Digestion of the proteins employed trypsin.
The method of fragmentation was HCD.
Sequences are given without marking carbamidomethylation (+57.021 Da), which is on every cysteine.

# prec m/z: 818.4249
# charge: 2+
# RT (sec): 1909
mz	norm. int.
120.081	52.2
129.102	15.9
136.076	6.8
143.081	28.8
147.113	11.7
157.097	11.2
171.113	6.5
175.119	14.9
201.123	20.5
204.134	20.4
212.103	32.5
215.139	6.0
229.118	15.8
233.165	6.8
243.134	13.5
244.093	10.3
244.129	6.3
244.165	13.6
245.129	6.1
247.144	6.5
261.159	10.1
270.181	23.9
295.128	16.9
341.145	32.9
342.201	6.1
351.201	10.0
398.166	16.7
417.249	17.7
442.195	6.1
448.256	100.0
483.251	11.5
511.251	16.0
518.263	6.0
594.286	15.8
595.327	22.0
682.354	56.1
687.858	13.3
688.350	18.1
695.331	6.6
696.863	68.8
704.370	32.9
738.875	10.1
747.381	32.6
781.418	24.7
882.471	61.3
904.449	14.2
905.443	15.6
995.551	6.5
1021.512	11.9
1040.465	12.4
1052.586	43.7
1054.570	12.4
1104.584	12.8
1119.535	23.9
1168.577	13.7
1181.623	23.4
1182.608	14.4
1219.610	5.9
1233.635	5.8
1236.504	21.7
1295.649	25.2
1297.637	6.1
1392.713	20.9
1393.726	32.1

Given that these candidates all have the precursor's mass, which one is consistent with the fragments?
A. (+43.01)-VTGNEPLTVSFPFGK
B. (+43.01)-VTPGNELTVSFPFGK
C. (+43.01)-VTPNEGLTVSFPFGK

(+43.01)-VTPNEGLTVSFPFGK, listed as C.

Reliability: secure, 99%
Fragment ions: 120.081 imm F, 129.102 y1-H2O, 143.081 b1, 147.113 y1, 171.113 int(GL), 201.123 int(TV), 204.134 y2, 212.103 int(PN), 215.139 int(LT), 244.093 int(NE), 244.129 b2, 245.129 int(FP), 341.145 int(PNE), 351.201 y3, 398.166 int(PNEG), 442.195 int(TPNE), 448.256 y4, 511.251 int(PNEGL), 595.327 y5, 682.354 y6, 687.858 y13-H2O 2+, 688.350 y13-NH3 2+, 696.863 y13 2+, 738.875 y14-NH3 2+, 747.381 y14 2+, 781.418 y7, 882.471 y8, 995.551 y9, 1052.586 y10, 1181.623 y11, 1295.649 y12, 1392.713 y13, 1393.726 y13 13C